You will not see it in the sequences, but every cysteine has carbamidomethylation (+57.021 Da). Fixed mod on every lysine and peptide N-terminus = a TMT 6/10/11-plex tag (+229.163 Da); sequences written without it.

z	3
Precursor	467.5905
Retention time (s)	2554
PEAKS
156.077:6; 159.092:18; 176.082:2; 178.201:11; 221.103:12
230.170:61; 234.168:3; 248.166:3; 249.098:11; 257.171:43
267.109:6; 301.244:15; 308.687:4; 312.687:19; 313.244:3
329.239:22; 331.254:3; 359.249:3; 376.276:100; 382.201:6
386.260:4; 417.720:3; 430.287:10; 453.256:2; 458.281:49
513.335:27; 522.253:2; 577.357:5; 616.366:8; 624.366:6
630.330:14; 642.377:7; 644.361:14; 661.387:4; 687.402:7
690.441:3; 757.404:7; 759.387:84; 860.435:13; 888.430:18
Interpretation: VEWDEHK [very high, 99%]
Molecular formula: C58[13C]8H99N13[15N]2O18 | Matched intensity: 85% | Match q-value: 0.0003 | Observed mass: 1399.750 Da | Residues the ladder does not order: none
Peak annotations: 159.092 -> immonium W | 230.170 -> cleaved tag | 249.098 -> int EH-H2O | 257.171 -> y(2)^2 | 267.109 -> int EH | 301.244 -> a(1) | 312.687 -> y(3)-H2O^2 | 329.239 -> b(1) | 359.249 -> y(1)-NH3 | 376.276 -> y(1) | 430.287 -> a(2) | 458.281 -> b(2) | 513.335 -> y(2) | 616.366 -> a(3) | 624.366 -> y(3)-H2O | 642.377 -> y(3) | 644.361 -> b(3) | 757.404 -> y(4) | 759.387 -> b(4) | 860.435 -> a(5) | 888.430 -> b(5)

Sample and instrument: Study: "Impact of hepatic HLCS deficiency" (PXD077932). Organism(s): Mus musculus. Experimental condition: run type: fraction series; material: liver; genotype: Hlcs floxed; time: 24 h fasted; tmt mix: eGFP-injected control and iCre-injected Hlcs liver knockout; fraction: 14. Digestion enzyme: trypsin. The spectra come from Orbitrap Fusion Lumos, and fragmentation was by HCD.